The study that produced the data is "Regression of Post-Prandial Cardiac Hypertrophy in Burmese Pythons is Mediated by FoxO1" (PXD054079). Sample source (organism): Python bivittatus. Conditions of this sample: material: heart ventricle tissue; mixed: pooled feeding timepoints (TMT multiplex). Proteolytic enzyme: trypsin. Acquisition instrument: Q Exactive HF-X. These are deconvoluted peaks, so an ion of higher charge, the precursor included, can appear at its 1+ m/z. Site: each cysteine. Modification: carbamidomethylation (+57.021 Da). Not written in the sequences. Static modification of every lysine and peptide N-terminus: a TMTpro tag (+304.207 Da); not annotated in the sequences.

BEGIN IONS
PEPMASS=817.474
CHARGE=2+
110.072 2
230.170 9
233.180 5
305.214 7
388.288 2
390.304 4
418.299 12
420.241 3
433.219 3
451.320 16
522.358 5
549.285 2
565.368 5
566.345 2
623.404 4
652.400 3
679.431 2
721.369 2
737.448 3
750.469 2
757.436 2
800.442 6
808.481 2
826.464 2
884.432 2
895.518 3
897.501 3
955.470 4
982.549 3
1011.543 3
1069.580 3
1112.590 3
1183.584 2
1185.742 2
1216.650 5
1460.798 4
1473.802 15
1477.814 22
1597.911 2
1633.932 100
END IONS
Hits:
1. LFSSSANTAK: near certain, 99%
Molecular formula: C60[13C]14H122N14[15N]4O22 | Calculated mass: 1632.9332 Da | Intensity explained: 66% | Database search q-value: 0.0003 | From protein: C-Jun-amino-terminal kinase-interacting protein 4 (SPAG9, A0A9F5IHD9) | Position in protein: 551-560 | Measured neutral mass: 1632.933 Da
What each peak is: y1 = 451.320, y2 = 522.358, y3 = 623.404, y4 = 737.448, y5 = 808.481, y6 = 895.518, y7 = 982.549, y8 = 1069.580, y9 = 1216.650, b1 = 418.299, b2 = 565.368, b3 = 652.400, b5 = 826.464, b6 = 897.501, b7 = 1011.543, b8 = 1112.590, a1 = 390.304, parent = 1633.932, cleaved tag = 305.214